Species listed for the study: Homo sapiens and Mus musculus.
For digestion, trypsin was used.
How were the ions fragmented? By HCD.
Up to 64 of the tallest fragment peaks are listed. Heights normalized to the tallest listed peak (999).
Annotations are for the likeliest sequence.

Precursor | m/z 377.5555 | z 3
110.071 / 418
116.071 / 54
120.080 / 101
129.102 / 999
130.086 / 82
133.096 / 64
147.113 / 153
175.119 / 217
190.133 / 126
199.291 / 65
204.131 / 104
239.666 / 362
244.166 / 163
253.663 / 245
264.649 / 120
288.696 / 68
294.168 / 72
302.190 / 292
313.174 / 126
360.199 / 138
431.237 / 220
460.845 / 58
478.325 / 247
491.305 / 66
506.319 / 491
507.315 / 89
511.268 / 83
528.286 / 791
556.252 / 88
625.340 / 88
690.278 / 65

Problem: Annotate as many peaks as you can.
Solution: 528.286 y5, 506.319 b4, 110.071 immonium H, 302.190 b5^2+, 478.325 a4, 253.663 b4^2+, 431.237 y4, 175.119 y1, 360.199 y3, 313.174 y6^2+, 264.649 y5^2+, 204.131 b3^2+, 625.340 y6, 511.268 y5-17, 294.168 b2

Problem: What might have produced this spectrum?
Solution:
  HRLVPPAQGR (99%)

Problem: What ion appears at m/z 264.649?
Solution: m/z 264.649 represents y5^2+, namely the last 5 residues (PAQGR), charge 2+.

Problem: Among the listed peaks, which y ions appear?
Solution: y1, y3, y4, y5 and y6.